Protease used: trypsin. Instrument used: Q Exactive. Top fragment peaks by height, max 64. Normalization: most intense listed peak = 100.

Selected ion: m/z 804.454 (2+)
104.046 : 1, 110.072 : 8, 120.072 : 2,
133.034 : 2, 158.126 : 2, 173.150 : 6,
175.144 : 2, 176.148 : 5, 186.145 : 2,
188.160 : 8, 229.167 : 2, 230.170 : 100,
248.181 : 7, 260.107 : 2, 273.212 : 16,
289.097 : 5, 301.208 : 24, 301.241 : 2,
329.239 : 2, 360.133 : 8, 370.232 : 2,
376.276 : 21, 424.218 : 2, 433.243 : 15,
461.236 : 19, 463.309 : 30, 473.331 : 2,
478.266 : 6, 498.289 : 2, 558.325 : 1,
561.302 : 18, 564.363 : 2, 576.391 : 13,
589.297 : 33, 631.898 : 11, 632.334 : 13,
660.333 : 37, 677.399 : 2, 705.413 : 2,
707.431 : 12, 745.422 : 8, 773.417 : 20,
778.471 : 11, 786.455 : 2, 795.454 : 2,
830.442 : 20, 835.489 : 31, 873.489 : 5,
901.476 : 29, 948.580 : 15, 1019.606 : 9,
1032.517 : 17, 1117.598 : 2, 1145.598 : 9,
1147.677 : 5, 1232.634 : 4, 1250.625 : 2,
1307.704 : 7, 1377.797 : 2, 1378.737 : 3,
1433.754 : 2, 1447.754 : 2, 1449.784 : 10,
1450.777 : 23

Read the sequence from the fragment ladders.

The precursor sits at m/z 804.454 with charge 2+, so the neutral mass is 1606.893 Da.

y series | from C-terminus | start H2O + H+ (19.018):
y1 376.276: +357.258 = K(+229.16)
y2 463.309: +87.033 = S
y3 576.391: +113.082 = L/I
y4 707.431: +131.040 = M
y5 778.471: +71.040 = A
y6 835.489: +57.018 = G
y7 948.580: +113.091 = L/I
y8 1019.606: +71.026 = A
y9 1147.677: +128.071 = Q
y10 1307.704: +160.027 = C(+57.02)
Between the last y ion and the whole peptide (MH+): 300.20 = A with the terminal +229.16

Starting from a proton (1.007), the b series reads from the N-terminus:
b1 301.208: +300.201 = A with the terminal +229.16
b2 461.236: +160.028 = C(+57.02)
b3 589.297: +128.061 = Q
b4 660.333: +71.036 = A
b5 773.417: +113.084 = L/I
b6 830.442: +57.025 = G
b7 901.476: +71.034 = A
b8 1032.517: +131.041 = M
b9 1145.598: +113.081 = L/I
b10 1232.634: +87.036 = S
Last b -> MH+ - H2O (whole peptide): 357.26 = K(+229.16)

The peptide (tmt)-AC(cam)QALGAMLSK(tmt) is the match, with a theoretical mass of 1606.894 Da. Note that the steps do not separate L from I.

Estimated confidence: near certain, 99%
Peaks accounted for:
230.170 whole tag
660.333 b4
589.297 b3
835.489 y6
463.309 y2
901.476 b7
301.208 b1
376.276 y1
830.442 b6
773.417 b5
461.236 b2
561.302 a3
1032.517 b8
273.212 a1
433.243 a2
948.580 y7
576.391 y3
707.431 y4
778.471 y5
1019.606 y8
1145.598 b9
360.133 internal C(cam)QA
745.422 a5
1307.704 y10
289.097 internal C(cam)Q
1147.677 y9
1232.634 b10
795.454 prec-H2O++
260.107 internal GAM